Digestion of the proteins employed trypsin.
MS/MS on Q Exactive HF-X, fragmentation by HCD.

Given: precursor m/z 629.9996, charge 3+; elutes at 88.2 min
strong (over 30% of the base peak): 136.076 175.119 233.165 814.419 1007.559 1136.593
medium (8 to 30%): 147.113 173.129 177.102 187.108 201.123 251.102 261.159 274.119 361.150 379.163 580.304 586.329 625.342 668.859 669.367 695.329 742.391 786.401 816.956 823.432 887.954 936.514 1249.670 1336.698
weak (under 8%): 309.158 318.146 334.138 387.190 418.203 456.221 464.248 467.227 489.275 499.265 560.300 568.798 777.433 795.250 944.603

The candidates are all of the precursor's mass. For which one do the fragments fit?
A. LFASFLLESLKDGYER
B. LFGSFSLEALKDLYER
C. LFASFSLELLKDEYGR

Select B (LFGSFSLEALKDLYER). Compare the matched b and y ions: 5 for A, 17 for B and 4 for C.

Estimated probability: 99%
Annotated peaks: immonium Y at 136.076; internal-SL-28 at 173.129; y1 at 175.119; internal-SL at 201.123; a2 at 233.165; b2 at 261.159; internal-GSFS at 379.163; y3 at 467.227; y9^2+ at 568.798; y4 at 580.304; y10^2+ at 625.342; y11^2+ at 668.859; y5 at 695.329; y12^2+ at 742.391; y14^2+ at 814.419; y6 at 823.432; y15^2+ at 887.954; y7 at 936.514; y8 at 1007.559; y9 at 1136.593; y10 at 1249.670; y11 at 1336.698